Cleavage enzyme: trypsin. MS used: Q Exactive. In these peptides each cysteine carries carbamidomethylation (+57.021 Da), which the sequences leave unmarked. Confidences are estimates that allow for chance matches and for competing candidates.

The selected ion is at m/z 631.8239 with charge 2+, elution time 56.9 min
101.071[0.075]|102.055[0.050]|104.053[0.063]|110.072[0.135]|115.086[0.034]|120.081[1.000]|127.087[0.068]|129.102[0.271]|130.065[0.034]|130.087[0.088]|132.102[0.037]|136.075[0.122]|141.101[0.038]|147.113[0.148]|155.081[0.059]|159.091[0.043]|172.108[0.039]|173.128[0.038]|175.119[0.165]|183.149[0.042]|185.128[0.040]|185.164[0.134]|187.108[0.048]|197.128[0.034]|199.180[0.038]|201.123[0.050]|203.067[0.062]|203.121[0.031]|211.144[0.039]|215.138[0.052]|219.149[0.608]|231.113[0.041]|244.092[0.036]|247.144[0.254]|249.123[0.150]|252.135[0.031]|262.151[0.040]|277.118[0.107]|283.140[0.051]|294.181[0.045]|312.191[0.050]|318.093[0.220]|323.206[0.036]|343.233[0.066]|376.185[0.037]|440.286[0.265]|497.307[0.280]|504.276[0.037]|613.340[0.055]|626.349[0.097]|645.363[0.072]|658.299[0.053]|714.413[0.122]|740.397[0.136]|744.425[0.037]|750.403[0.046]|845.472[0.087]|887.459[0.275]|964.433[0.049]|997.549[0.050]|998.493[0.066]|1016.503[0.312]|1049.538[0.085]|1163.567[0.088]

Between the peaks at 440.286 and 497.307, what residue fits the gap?
Here the gap is 57.021, a match for glycine (G) with its residue mass of 57.021.

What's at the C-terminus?
The residue is lysine (K).

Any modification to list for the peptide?
No, none to report.

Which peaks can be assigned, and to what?
  102.055 Imm-E
  120.081 Imm-F
  127.087 int GP-CO
  129.102 y1-H2O
  130.087 y1-NH3
  147.113 y1
  155.081 int GP
  197.128 int PV
  219.149 a2
  244.092 int NE
  247.144 b2
  249.123 int FE-CO
  252.135 int GPP
  277.118 int FE
  294.181 int PPV
  343.233 y3
  376.185 b3
  440.286 y4
  497.307 y5
  626.349 y6
  740.397 y7
  887.459 y8
  998.493 y9-H2O
  1016.503 y9
  1163.567 y10

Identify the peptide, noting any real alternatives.
VFEFNEGPPVK
Reliability: 99%

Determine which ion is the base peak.
The ion Imm-F accounts for m/z 120.081: the immonium ion of phenylalanine.

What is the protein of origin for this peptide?
Uncharacterized protein (DPMN_053177, A0A9D4CLM5), residues 178 to 188.

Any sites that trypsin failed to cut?
No site was missed.